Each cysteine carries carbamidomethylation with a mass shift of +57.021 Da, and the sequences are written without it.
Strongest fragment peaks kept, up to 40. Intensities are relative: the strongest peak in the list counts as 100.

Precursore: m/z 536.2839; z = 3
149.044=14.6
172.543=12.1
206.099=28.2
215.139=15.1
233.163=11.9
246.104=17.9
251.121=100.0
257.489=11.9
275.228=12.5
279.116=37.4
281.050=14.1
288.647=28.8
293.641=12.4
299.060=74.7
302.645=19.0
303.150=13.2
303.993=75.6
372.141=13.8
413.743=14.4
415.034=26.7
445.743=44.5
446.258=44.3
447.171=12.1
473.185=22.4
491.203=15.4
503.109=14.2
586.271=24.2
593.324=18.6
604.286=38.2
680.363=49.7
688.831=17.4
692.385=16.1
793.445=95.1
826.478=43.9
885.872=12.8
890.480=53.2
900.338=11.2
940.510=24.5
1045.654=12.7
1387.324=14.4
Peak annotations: y5 (692.385), y7 (890.480), y7++ (445.743), b4 (491.203), b4++ (246.104), b5 (604.286), b5++ (302.645), y4-NH3++ (288.647), y7-CH4SO (826.478), y7-CH4SO++ (413.743), b3-H2O (372.141), b4-H2O (473.185), b5-H2O (586.271), b5-H2O++ (293.641)
Hits:
* HDHTLIPTVM[Oxidation]WLK, probability 90%
Mods: oxidation on M10
Molecular formula: C74H115N19O19S
Theoretical neutral mass: 1605.8337 Da
Precursor error: -2.4 ppm
Share of listed intensity explained: 32%
Cleavages seen: 4 of 12
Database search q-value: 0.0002
Protein: Neuronal cell adhesion molecule (NRCAM, A0A3Q1M3L7)
Position in protein: 565-577
Residues the ladder does not order: H1-T4, P7-T8, V9-K13
Looks chimeric with: MFLSFPTTK (2+, m/z 536.28): b2 (279.116), y4 (446.258), y6 (680.363), y7 (793.445), y8 (940.510)

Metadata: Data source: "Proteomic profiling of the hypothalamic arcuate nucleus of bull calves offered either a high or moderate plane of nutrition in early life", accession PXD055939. This sample is of Bos taurus origin. The sample: material: hypothalamic arcuate nucleus. The peptides come from proteins digested with trypsin. Recorded with HCD fragmentation (instrument: Q Exactive HF).